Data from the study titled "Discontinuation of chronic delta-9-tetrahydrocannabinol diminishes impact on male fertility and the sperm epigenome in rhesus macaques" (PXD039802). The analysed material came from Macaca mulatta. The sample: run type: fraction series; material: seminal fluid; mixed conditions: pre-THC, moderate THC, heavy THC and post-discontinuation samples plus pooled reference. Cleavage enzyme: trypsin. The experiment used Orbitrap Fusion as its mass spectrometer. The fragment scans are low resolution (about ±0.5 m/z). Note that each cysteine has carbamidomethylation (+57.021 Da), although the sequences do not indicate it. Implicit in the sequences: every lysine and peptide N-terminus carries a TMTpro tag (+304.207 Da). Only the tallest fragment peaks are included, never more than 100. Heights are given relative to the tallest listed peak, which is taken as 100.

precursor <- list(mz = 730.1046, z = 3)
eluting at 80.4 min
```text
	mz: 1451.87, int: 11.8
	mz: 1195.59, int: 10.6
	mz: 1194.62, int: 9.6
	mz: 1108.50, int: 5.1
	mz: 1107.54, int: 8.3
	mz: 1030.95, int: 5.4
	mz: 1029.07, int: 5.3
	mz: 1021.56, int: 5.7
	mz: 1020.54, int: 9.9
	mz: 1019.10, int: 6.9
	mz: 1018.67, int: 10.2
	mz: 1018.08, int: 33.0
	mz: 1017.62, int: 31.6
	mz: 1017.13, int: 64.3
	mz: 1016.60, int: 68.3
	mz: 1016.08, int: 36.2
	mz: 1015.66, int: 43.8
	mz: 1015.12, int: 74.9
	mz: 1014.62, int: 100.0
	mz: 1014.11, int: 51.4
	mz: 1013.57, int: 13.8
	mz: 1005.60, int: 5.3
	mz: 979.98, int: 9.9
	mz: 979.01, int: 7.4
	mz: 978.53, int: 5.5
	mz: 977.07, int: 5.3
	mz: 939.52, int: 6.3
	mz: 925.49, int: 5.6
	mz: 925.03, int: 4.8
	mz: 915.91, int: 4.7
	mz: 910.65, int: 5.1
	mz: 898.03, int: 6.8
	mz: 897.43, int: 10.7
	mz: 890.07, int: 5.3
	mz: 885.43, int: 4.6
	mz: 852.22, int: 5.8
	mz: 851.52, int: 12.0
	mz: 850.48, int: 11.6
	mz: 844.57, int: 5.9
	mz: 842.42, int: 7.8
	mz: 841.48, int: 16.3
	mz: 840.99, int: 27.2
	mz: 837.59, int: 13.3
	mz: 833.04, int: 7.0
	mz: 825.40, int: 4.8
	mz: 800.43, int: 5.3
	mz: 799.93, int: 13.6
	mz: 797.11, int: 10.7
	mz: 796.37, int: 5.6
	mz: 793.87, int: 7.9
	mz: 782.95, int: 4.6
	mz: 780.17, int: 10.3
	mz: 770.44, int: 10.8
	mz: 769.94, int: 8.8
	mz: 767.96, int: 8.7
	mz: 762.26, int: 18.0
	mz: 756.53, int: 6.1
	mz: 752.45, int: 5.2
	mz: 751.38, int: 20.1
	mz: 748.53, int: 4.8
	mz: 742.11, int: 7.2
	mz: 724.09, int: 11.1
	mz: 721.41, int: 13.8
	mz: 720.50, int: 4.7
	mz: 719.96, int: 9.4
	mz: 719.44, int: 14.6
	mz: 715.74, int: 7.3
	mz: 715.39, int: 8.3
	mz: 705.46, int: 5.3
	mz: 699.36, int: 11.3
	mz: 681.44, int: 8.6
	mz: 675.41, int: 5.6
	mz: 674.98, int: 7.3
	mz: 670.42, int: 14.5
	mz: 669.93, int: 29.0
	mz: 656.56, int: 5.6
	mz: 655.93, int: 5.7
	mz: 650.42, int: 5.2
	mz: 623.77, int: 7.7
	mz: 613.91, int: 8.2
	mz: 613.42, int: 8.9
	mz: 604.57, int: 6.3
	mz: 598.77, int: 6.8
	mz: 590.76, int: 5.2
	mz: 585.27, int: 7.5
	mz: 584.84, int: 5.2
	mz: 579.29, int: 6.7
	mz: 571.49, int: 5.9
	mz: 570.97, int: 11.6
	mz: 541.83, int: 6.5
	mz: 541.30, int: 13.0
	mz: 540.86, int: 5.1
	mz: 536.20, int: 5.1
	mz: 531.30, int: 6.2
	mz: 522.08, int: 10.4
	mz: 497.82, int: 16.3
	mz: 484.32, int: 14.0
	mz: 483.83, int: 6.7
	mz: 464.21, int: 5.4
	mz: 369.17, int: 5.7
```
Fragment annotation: y5+ 579.29; y6+ 650.42; y7+ 751.38; y8+ 850.48; y10+ 1020.54; y11+ 1107.54; y12+ 1194.62; y15+ 1451.87; b4++ 497.82; b5++ 541.30; b7++ 613.42; b8++ 669.93; b9++ 719.44; b10++ 770.44; b12++ 840.99; b13++ 897.43; precursor-H2O+++ 724.09; y7+ 13C 752.45; y10+ 13C 1021.56; y11+ 13C 1108.50
Shortlist:
1. KSGLSSGLVTAALYGR [99%]
Modifications: only the fixed ones
Calculated mass: 2187.2872 Da
Mass error: +2.2 ppm
Backbone bonds with an ion: 11 of 15
Observed mass: 2187.292 Da
Order not shown by the fragments: S2-L4, Y14-R16